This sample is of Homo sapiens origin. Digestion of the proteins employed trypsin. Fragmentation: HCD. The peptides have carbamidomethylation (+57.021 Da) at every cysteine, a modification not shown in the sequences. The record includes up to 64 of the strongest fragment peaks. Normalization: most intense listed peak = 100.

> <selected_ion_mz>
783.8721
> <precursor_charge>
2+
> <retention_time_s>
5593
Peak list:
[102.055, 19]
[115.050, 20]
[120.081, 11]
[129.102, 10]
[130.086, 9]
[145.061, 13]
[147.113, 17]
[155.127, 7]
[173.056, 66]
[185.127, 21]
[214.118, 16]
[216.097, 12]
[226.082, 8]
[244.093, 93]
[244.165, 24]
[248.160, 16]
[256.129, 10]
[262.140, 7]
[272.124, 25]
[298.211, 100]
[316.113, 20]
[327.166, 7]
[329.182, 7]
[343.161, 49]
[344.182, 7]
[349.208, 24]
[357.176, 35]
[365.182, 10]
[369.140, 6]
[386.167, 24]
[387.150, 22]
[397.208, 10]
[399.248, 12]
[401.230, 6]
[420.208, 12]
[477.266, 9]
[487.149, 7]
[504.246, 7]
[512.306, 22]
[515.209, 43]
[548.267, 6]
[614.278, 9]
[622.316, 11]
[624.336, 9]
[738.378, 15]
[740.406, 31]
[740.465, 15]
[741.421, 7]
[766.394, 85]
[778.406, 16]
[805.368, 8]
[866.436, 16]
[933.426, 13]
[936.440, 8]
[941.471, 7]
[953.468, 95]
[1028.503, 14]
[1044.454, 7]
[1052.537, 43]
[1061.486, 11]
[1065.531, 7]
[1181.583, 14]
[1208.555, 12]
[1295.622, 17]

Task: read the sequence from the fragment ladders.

The precursor has m/z 783.8721 and charge 2+, which gives a neutral mass of 1565.730 Da.

Stepping through the y ions from the C-terminus, beginning from water plus a proton (19.018):
y1 147.113: +128.095 = K
y2 248.160: +101.047 = T
y3 349.208: +101.048 = T
y4 477.266: +128.058 = Q
y5 624.336: +147.070 = F
y6 738.378: +114.042 = N
y7 866.436: +128.058 = Q
y8 953.468: +87.032 = S
y9 1052.537: +99.069 = V
y10 1181.583: +129.046 = E
y11 1295.622: +114.039 = N
What remains between the final y ion and the whole peptide (MH+)? 271.11 = possibly D + R (order not shown)

The b ladder begins at 1.007 (a proton) and is read from the N-terminus:
b 173.056: +172.049 = possibly D + G (order not shown)
b 272.124: +99.068 = V
b 386.167: +114.043 = N
b 515.209: +129.042 = E
b 614.278: +99.069 = V

Reading, N- to C-terminus: [172.049 Da]VNEVSQNFQTTK (unresolved stretches are given as masses).

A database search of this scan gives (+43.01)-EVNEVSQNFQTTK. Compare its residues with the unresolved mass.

172.049 = (+43.01)-E (calculated 172.048)
Calculated mass 1565.732 Da; observed 1565.730 Da.

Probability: 99%
Assignments: imm E = 102.06, imm F = 120.08, y1-18 = 129.10, y1-17 = 130.09, a1 = 145.06, y1 = 147.11, b1 = 173.06, y2 = 248.16, b2 = 272.12, VNE internal = 343.16, y3 = 349.21, b3-17 = 369.14, b3 = 386.17, y4 = 477.27, b4 = 515.21, b5 = 614.28, y5 = 624.34, y6 = 738.38, y7 = 866.44, y8-17 = 936.44, y8 = 953.47, y9 = 1052.54, y10 = 1181.58, y11 = 1295.62